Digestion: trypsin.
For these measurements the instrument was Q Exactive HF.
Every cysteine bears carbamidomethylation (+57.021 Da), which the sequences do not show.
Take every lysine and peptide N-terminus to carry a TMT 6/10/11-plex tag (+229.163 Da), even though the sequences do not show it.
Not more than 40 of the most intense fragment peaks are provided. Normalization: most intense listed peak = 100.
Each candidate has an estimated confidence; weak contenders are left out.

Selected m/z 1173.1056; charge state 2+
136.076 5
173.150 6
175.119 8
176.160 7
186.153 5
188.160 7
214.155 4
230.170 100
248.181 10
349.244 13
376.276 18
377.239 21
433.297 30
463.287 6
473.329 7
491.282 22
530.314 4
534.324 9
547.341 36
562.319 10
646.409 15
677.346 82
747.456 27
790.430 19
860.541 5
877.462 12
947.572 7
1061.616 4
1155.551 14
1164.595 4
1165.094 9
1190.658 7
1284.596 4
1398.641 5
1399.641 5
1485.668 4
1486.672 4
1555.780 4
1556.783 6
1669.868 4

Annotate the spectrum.
y1 +K	376.276
y2 +G	433.297
y3 +N	547.341
y4 +V	646.409
y5 +T	747.456
y6 +I	860.541
y7 +S	947.572
y8 +N	1061.616
y9 +E	1190.658
y12 +SYD	1555.780
b1 +F	377.239
b2 +N	491.282
b3 +A	562.319
b4 +D	677.346
b5 +I	790.430
b6 +S	877.462
b8 +YD	1155.551
b9 +E	1284.596
b10 +N	1398.641
b11 +S	1485.668
y3-NH3	530.314
a1	349.244
a2	463.287
a3	534.324
parent-NH3^2+	1164.595
Y immonium	136.076
tag ion	230.170
parent-NH3^2+ isotope	1165.094
b10 isotope	1399.641
b11 isotope	1486.672
y12 isotope	1556.783

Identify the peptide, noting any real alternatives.
FNADISYDENSITVNGK (prob. 0.99)

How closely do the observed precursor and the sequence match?
From the calculated m/z, 1173.1049, an error of +0.6 ppm follows.

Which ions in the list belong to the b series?
b1, b2, b3, b4, b5, b6, b8, b9, b10 and b11.